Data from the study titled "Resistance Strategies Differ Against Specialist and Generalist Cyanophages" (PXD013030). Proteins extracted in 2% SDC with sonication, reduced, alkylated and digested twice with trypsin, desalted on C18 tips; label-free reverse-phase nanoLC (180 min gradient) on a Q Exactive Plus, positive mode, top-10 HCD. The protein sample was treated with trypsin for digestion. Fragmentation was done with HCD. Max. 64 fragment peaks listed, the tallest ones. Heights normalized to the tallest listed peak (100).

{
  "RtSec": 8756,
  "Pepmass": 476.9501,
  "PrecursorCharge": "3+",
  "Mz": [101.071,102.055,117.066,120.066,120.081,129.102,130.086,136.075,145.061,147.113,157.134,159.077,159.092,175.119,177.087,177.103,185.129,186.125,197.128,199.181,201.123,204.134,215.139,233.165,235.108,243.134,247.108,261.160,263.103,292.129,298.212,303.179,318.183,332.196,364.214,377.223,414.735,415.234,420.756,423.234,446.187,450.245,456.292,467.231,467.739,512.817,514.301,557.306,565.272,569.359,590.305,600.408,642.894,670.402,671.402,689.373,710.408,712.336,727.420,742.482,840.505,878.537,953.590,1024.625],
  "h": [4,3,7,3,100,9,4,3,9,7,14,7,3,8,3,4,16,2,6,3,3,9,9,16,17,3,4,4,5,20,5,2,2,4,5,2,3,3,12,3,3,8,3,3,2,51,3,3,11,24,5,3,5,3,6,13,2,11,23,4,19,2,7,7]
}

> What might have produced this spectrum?
* SGFIALIGRPNVGK | 99%

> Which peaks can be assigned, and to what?
120.081 imm F, 512.817 y10++, 569.359 y11++, 727.420 y7, 292.129 b3, 840.505 y8, 185.129 internal-IA, 233.165 internal-FI-CO, 157.134 internal-IA-CO, 420.756 y8++, 145.061 b2, 129.102 y1-H2O, 204.134 y2, 117.066 a2, 147.113 y1, 953.590 y9, 1024.625 y10, 671.402 y13++, 364.214 y7++, 298.212 internal-IAL, 642.894 y12++, 130.086 y1-NH3, 261.160 internal-FI, 332.196 internal-FIA, 514.301 y5, 670.402 y6, 318.183 internal-GFI, 186.125 y2-H2O

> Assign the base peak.
Peak m/z 120.081 -> imm F: the immonium ion of phenylalanine.